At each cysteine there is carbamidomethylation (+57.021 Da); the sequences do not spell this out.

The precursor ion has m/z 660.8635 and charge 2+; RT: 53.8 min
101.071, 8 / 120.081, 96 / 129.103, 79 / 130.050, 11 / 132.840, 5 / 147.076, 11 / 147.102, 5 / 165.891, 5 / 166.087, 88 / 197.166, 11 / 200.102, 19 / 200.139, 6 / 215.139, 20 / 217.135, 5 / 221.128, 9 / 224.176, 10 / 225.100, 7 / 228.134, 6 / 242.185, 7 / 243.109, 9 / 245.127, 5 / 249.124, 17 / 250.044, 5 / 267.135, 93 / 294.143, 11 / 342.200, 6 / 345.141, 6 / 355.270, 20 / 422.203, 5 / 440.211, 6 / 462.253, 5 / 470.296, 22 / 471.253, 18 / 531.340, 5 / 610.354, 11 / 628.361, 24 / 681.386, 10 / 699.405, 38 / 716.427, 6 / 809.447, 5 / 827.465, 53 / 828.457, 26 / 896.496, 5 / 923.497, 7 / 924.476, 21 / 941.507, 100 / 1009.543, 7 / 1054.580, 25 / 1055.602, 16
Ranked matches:
#1 KLLDGTAQNLTF - 99%
Mods: none; Formula: C59H97N15O19; Theoretical neutral mass: 1319.7085 Da; Share of listed intensity explained: 76%; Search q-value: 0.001; Neutral mass: 1319.712 Da
Ion assignments: 101.071 -> imm(Q); 120.081 -> imm(F); 166.087 -> y1; 200.102 -> internal-AQ; 200.139 -> internal-NL-CO; 215.139 -> internal-LT; 224.176 -> b2-H2O; 228.134 -> internal-NL; 242.185 -> b2; 243.109 -> internal-QN; 249.124 -> y2-H2O; 267.135 -> y2; 342.200 -> internal-LLD; 345.141 -> internal-DGTA; 355.270 -> b3; 462.253 -> b9-H2O²⁺; 470.296 -> b4; 471.253 -> b9²⁺; 610.354 -> b6-H2O; 628.361 -> b6; 681.386 -> b7-H2O; 699.405 -> b7; 809.447 -> b8-H2O; 827.465 -> b8; 923.497 -> b9-H2O; 924.476 -> b9-NH3; 941.507 -> b9; 1054.580 -> b10

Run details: Material from Bacillus amyloliquefaciens was analysed. Experimental condition: strain: Ba168 (CGMCC 6462); material: culture supernatant proteins; medium: inorganic nitrogen medium (glucose, ammonium sulfate); time: 72 h; extract: ammonium sulfate precipitate, tryptic digest. The protease here was trypsin. The mass spectrometer was Q Exactive.